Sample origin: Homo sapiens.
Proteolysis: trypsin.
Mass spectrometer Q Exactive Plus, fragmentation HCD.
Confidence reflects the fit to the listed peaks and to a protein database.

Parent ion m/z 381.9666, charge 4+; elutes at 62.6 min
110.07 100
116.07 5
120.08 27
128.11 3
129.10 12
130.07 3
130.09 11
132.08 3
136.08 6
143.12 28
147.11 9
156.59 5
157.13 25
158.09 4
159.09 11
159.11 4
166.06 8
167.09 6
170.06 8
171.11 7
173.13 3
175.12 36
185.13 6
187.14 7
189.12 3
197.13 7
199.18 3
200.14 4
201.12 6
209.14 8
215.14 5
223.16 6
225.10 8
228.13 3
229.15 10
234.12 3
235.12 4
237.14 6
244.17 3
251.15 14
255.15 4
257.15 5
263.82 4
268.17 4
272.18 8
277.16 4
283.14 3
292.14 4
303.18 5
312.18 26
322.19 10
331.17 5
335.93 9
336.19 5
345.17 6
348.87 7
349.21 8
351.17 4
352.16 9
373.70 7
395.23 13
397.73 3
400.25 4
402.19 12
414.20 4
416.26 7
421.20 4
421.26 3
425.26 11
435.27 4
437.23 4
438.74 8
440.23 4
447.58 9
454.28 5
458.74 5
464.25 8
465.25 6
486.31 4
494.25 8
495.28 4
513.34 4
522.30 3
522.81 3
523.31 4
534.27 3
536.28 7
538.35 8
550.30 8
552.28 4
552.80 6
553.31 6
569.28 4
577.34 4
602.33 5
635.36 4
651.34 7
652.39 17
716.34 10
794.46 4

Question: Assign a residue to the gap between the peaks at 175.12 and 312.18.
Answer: The difference is 137.06, which corresponds to histidine (H), residue mass 137.06.

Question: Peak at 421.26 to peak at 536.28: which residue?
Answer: Difference 115.02, in line with aspartate (D) (residue mass 115.03).

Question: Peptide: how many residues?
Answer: Its length is 13 residues.

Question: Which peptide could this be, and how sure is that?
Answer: ALHVDLSHNLIHR, probability 0.99

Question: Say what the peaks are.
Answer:
110.07  imm H
156.59  y2++
157.13  a2+
158.09  y1-NH3+
175.12  y1+
185.13  b2+
263.82  y6+++
312.18  y2+
322.19  b3+
335.93  y11++++
352.16  internal HVD
395.23  y6++
421.26  b4+
425.26  y3+
437.23  b8++
438.74  y7++
447.58  y11+++
465.25  internal LHVD
494.25  b9++
536.28  b5+
538.35  y4+
552.80  y9++
602.33  y10++
635.36  y5-NH3+
652.39  y5+